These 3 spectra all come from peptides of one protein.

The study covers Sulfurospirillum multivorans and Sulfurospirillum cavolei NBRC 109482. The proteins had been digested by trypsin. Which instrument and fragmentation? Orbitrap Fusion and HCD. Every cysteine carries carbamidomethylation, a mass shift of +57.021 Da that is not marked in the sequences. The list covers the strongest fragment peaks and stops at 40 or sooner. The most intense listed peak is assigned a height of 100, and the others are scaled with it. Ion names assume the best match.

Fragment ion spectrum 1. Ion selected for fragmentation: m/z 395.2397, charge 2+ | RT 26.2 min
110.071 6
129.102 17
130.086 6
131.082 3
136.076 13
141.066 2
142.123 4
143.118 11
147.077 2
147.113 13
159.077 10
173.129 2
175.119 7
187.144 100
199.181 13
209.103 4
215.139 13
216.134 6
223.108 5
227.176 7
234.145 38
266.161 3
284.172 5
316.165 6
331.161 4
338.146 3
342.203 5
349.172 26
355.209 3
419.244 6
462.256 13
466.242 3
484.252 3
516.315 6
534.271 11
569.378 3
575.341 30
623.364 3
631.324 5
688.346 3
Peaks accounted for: 187.144 (a2), 234.145 (y2), 575.341 (y5), 349.172 (y3), 129.102 (y1-H2O), 147.113 (y1), 462.256 (y4), 215.139 (b2), 199.181 (int. II-CO), 227.176 (int. II), 130.086 (y1-NH3), 216.134 (y2-H2O), 342.203 (int. IID), 331.161 (y3-H2O)
Match: TIIIDSK
Probability correct: 0.99

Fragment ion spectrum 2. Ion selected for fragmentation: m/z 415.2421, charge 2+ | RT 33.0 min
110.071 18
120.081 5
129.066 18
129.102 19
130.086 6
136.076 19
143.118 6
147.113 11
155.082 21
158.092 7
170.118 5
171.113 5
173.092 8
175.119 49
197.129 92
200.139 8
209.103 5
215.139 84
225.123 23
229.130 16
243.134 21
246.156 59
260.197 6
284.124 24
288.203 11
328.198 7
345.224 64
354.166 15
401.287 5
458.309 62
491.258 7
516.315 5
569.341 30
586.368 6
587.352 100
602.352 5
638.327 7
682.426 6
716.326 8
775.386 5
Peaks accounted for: 587.352 (y5), 215.139 (a2), 345.224 (y3), 458.309 (y4), 246.156 (y2), 175.119 (y1), 569.341 (y5-H2O), 225.123 (b2-H2O), 243.134 (b2), 229.130 (y2-NH3), 354.166 (b3-H2O), 328.198 (y3-NH3), 158.092 (y1-NH3), 682.426 (y6-H2O), 143.118 (int. VA-CO), 171.113 (int. VA)
Match: EIELVAR
Probability correct: 0.99

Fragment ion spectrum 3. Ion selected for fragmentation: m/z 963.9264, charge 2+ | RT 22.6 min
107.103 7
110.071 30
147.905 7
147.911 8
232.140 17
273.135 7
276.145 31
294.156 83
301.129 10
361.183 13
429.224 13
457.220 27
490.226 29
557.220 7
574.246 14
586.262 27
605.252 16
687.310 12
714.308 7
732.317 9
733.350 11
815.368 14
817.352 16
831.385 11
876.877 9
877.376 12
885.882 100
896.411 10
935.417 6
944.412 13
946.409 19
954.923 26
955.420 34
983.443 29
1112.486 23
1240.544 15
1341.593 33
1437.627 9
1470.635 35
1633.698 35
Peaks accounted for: 885.882 (y14++), 294.156 (b3), 1470.635 (y12), 1633.698 (y13), 955.420 (precursor-NH3++), 1341.593 (y11), 276.145 (b3-H2O), 110.071 (H immonium), 490.226 (y4), 983.443 (y8), 457.220 (b4), 586.262 (b5), 954.923 (precursor-H2O++), 1112.486 (y9), 232.140 (y2), 817.352 (y13++), 605.252 (y5), 1240.544 (y10), 815.368 (b7), 944.412 (b8), 361.183 (y3), 429.224 (a4), 687.310 (b6), 877.376 (y14-NH3++), 733.350 (y6), 301.129 (int. HY), 896.411 (y7), 876.877 (b15++), 1437.627 (b12), 273.135 (int. HY-CO), 935.417 (y15++)
Match: GVHYETQESYKDEEGR
Probability correct: 0.99

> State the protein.
DNA recombination protein RmuC (rmuC, A0AA86DYJ4, Sulfurospirillum multivorans).

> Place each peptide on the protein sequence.
EIELVAR (148-154), GVHYETQESYKDEEGR (197-212), TIIIDSK (227-233).

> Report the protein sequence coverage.
30 of 435 residues; coverage 7%.